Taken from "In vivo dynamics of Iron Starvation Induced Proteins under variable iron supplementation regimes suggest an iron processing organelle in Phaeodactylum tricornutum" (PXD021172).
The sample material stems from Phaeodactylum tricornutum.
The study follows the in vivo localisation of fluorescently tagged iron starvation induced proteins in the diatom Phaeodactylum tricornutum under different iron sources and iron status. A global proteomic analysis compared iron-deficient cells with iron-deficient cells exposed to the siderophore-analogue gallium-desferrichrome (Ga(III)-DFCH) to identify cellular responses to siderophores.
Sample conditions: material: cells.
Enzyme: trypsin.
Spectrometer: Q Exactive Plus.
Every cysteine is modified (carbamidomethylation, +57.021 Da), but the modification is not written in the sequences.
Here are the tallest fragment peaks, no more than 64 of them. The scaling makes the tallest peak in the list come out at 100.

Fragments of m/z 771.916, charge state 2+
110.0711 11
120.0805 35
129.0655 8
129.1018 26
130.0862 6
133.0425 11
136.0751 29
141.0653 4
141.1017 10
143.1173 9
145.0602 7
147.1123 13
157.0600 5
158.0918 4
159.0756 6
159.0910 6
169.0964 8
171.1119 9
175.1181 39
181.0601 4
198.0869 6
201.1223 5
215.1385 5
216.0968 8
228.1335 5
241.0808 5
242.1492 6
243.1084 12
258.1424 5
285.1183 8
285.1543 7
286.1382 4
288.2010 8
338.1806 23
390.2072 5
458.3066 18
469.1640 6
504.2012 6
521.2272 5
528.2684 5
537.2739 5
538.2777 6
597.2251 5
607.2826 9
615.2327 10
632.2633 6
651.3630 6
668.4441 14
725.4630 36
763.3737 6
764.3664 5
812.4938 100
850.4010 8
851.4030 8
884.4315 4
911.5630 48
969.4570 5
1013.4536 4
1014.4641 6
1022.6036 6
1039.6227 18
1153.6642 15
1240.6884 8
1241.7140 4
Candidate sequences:
#1 AGSSSNQVSGPIGLIR (very strong)
Modified residues: none
Chemical formula: C64H111N21O23
Theoretical neutral mass: 1541.8162 Da
Matched intensity: 55%
Backbone bonds with an ion: 12 of 15
Protein match: Peptidase M50 domain-containing protein (PTTT1_LOCUS22573, A0A8J9S6T3)
Organism: Phaeodactylum tricornutum
Order not fixed by the main ion series: A1-G2, P11-I12, G13-L14
Peak annotations: [(812.49, "y8"), (911.56, "y9"), (175.12, "y1"), (725.46, "y7"), (1039.62, "y10"), (458.31, "y4"), (1153.66, "y11"), (668.44, "y6"), (243.11, "NQ internal"), (615.23, "b7-NH3"), (171.11, "IG internal"), (143.12, "IG-CO internal"), (1240.69, "y12"), (216.10, "b3"), (129.07, "b2"), (285.12, "b4-H2O"), (288.20, "y2"), (145.06, "GS internal"), (198.09, "b3-H2O"), (504.20, "b6"), (632.26, "b7"), (1022.60, "y10-NH3"), (228.13, "QV internal"), (158.09, "y1-NH3")]